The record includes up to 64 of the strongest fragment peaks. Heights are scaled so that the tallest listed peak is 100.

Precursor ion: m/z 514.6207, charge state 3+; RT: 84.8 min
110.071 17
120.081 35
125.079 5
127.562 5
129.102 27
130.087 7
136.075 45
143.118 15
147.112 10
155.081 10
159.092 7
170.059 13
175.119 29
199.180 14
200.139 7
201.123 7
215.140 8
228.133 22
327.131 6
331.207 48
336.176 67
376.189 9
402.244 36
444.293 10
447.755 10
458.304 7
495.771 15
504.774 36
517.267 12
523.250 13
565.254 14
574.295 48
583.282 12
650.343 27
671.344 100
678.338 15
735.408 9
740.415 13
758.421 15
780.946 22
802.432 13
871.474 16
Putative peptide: MKLNIASLPGDGIGR (firm, 99%)
Mods: none; Molecular formula: C66H116N20O20S; Mass error: +0.5 ppm; Explained intensity: 48%; Bond coverage: 6 of 14; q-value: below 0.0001; Organism: Bacillus atrophaeus; Measured neutral mass: 1540.840 Da
Fragment assignments: 671.344: y7; 336.176: y7++; 574.295: y6; 402.244: y4; 504.774: b10-NH3++; 175.119: y1; 228.133: int(LN); 758.421: b7; 740.415: b7-H2O; 517.267: y5; 155.081: int(PG); 201.123: int(SL); 200.139: int(LN-CO); 327.131: int(PGDG)

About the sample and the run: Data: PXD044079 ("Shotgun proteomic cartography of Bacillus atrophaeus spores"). The sample is from Bacillus atrophaeus ATCC 9372. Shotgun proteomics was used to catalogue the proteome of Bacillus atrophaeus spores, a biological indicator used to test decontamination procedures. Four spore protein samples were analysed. Recorded for this sample: strain: ATCC 9372; material: spores; extract: SDS-PAGE single band, trypsin digest. Enzyme: trypsin. Measurements were performed with Q Exactive HF as the instrument.